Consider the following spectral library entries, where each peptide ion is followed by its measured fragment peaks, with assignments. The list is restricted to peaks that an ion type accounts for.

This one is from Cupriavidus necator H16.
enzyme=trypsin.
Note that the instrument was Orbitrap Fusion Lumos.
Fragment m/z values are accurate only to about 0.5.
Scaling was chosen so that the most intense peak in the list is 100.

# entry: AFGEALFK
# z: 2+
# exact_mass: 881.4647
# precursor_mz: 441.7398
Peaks
665.3, 15.7 [y6 iso1]
664.3, 97.1 [y6]
607.2, 15.6 [y5]
478.2, 12.4 [y4]
407.1, 12.4 [y3]
405.1, 22.7 [b4]
294.1, 29.2 [y2]
258.0, 34.2 [b3-H2O]
219.1, 10.7 [b2]
191.0, 90.8 [a2]
147.1, 6.1 [y1]
129.0, 17.3 [y1-H2O]
120.0, 100.0 [imm. F]
Confidence in the match: 0.99

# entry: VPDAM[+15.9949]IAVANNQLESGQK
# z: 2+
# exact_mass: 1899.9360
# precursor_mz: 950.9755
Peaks
1589.6, 17.2 [y15]
1259.5, 10.6 [y12 iso1]
1258.4, 69.7 [y12]
1241.5, 29.0 [y12-NH3]
1187.4, 100.0 [y11]
1089.5, 20.0 [y10 iso1]
1088.4, 41.5 [y10]
1017.3, 33.9 [y9]
903.3, 9.8 [y8]
852.9, 28.4 [y16 2+]
813.4, 14.5 [b8]
795.3, 21.5 [b8-H2O]
661.2, 13.7 [y6]
615.2, 34.4 [a6]
548.1, 14.2 [y5]
419.1, 21.6 [y4]
331.9, 13.3 [y3]
312.0, 18.3 [b3]
197.0, 15.0 [b2]
Confidence in the match: 0.99

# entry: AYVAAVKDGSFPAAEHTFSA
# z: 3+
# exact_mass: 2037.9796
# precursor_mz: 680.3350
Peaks
962.4, 30.4 [b10]
944.4, 40.6 [b10-H2O]
931.2, 18.9 [y9 iso1]
930.3, 42.8 [y9]
833.3, 12.3 [y8]
818.4, 64.7 [b8]
817.9, 33.3 [y16 2+]
762.3, 25.6 [y7]
563.1, 12.4 [y5 iso1]
562.2, 38.4 [y5]
465.6, 71.7 [y9 2+]
334.1, 34.6 [b3]
235.0, 100.0 [b2]
207.0, 65.9 [a2]
177.0, 19.7 [y2]
Confidence in the match: 0.99

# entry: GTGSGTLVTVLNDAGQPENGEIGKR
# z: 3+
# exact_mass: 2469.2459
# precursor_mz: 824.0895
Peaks
1484.6, 18.5 [y14]
1184.4, 25.9 [y11]
1084.9, 43.2 [y21 2+ or b23 2+]
999.3, 100.0 [y9 or b21 2+]
949.3, 64.6 [y18 2+]
899.3, 43.4 [y17 2+]
848.8, 22.1 [y16 2+]
799.3, 33.2 [y15 2+]
774.3, 24.9 [b9]
672.3, 20.8 [b15 2+]
655.4, 15.5 [b8-H2O]
628.2, 29.1 [y12 2+]
608.5, 22.0 [b13 2+]
556.3, 17.9 [b7-H2O]
360.2, 32.1 [y3 or b5]
151.9, 36.6 [y2 2+ or b4 2+]
Confidence in the match: 0.99